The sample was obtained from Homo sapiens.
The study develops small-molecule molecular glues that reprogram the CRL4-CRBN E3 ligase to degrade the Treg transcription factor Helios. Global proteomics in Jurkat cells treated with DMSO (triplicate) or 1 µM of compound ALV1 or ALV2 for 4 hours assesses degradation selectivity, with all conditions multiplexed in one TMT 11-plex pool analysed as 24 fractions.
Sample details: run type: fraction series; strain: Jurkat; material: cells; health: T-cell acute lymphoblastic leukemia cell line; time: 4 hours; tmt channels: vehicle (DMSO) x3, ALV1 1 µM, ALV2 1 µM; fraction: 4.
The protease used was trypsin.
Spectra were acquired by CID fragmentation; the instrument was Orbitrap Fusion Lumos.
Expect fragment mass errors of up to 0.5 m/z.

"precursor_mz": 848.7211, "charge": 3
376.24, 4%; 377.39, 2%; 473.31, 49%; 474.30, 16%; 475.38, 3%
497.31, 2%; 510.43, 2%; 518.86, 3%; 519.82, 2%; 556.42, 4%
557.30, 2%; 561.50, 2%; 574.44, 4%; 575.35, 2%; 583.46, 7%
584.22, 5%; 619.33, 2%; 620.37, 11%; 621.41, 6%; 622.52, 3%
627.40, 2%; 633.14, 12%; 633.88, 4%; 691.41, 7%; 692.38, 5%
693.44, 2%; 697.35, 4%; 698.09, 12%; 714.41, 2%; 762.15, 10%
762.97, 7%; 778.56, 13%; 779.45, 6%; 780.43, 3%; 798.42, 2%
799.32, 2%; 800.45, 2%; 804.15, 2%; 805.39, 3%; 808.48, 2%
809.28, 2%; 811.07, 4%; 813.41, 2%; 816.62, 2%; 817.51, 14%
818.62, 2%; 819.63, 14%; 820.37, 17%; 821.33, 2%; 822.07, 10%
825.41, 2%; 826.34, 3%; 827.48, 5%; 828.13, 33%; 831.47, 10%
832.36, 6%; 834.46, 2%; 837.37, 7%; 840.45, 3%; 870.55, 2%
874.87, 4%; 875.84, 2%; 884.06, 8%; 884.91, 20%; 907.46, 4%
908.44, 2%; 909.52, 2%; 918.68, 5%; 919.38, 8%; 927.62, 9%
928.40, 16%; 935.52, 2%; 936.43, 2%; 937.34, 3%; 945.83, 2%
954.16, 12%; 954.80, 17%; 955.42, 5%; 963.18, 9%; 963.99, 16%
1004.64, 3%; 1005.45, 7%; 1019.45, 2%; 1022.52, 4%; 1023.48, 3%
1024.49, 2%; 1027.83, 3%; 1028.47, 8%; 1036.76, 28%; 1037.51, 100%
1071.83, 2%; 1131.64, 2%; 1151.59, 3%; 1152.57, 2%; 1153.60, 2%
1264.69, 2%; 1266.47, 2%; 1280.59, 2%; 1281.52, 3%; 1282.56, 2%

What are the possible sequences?
(tmt)-C(cam)TFC(cam)HTEVEEDESAM(ox)PK(tmt), high

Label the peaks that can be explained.
y2 (473.31), b15²⁺ (1036.76), y2 13C (474.30), b11²⁺ (819.63), y5 (778.56), b8²⁺ (633.14), y14²⁺ or b14-H2O²⁺ (954.16), y3 (620.37), b10²⁺ (762.15), b14²⁺ (963.18), b13²⁺ (927.62), b12²⁺ (884.06), y4 (691.41), y3 13C (621.41), y5 13C (779.45), y7 (1022.52), b9²⁺ (697.35), y1 (376.24), y7 13C (1023.48), y12²⁺ (805.39), y7-H2O (1004.64), y8 (1151.59), y9 (1280.59), y8 13C (1152.57), b5 (935.52)

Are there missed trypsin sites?
It has none.

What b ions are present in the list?
b5, b8, b9, b10, b11, b12, b13, b14 and b15.

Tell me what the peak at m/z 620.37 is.
Peak at m/z 620.37, assigned y3: the last 3 residues (MPK), charge 1+.

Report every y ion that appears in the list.
y1, y2, y3, y4, y5, y7, y8, y9 and y12.